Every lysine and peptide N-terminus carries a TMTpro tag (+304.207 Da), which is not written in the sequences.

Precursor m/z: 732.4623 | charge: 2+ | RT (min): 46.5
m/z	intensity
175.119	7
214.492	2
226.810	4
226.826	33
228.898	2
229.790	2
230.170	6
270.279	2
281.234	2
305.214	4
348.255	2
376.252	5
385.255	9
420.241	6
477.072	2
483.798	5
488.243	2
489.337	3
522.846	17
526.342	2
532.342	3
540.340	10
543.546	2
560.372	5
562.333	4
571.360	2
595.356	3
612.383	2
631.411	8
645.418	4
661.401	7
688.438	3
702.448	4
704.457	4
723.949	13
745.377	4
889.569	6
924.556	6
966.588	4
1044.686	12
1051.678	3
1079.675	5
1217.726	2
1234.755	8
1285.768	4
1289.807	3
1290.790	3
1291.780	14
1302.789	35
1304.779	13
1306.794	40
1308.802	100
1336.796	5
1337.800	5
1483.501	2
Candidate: DKNIPIR, probability 0.98
Mods: only the fixed ones | Elemental formula: C53[13C]14H116N14[15N]4O17 | Calculated monoisotopic mass: 1462.9117 Da | Backbone bonds with an ion: 5 of 6 | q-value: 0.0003
Fragment ions:
175.119	7	y1
214.492	2	unassigned
226.810	4	unassigned
226.826	33	unassigned
228.898	2	unassigned
229.790	2	unassigned
230.170	6	unassigned
270.279	2	unassigned
281.234	2	unassigned
305.214	4	tag ion
348.255	2	unassigned
376.252	5	unassigned
385.255	9	y3
420.241	6	b1
477.072	2	unassigned
483.798	5	unassigned
488.243	2	unassigned
489.337	3	unassigned
522.846	17	y6²⁺
526.342	2	unassigned
532.342	3	unassigned
540.340	10	b4²⁺
543.546	2	unassigned
560.372	5	unassigned
562.333	4	unassigned
571.360	2	unassigned
595.356	3	y5-NH3
612.383	2	y5
631.411	8	unassigned
645.418	4	unassigned
661.401	7	unassigned
688.438	3	unassigned
702.448	4	unassigned
704.457	4	unassigned
723.949	13	precursor-NH3²⁺
745.377	4	unassigned
889.569	6	unassigned
924.556	6	unassigned
966.588	4	b3
1044.686	12	y6
1051.678	3	a4
1079.675	5	b4
1217.726	2	unassigned
1234.755	8	unassigned
1285.768	4	unassigned
1289.807	3	b6
1290.790	3	unassigned
1291.780	14	unassigned
1302.789	35	unassigned
1304.779	13	unassigned
1306.794	40	unassigned
1308.802	100	unassigned
1336.796	5	unassigned
1337.800	5	unassigned
1483.501	2	unassigned

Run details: Protease used: trypsin. The instrument used was Orbitrap Fusion Lumos.